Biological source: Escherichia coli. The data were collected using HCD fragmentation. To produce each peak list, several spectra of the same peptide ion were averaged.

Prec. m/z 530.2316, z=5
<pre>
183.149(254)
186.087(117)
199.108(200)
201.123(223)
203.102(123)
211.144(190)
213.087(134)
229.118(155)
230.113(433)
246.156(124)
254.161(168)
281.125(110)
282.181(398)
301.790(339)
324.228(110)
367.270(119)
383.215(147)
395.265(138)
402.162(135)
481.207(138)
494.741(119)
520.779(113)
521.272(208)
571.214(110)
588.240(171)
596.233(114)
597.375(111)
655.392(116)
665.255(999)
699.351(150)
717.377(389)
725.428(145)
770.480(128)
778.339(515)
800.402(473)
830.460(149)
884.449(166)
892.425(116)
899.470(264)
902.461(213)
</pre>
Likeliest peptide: WTDNAEPTEDSSDYHVTTSQHAR, 0.90
Chemical formula: C110H159N33O44
Explained intensity: 17%
Bonds covered: 6 of 22
Species: Escherichia coli
Order not shown by the fragments: W1-A5, E6-H15, T18-Q20, A22-R23
Peak labels: 246.156 -> y2; 383.215 -> y3; 699.351 -> y6; 800.402 -> y7; 899.470 -> y8; 588.240 -> b5; 571.214 -> b5-NH3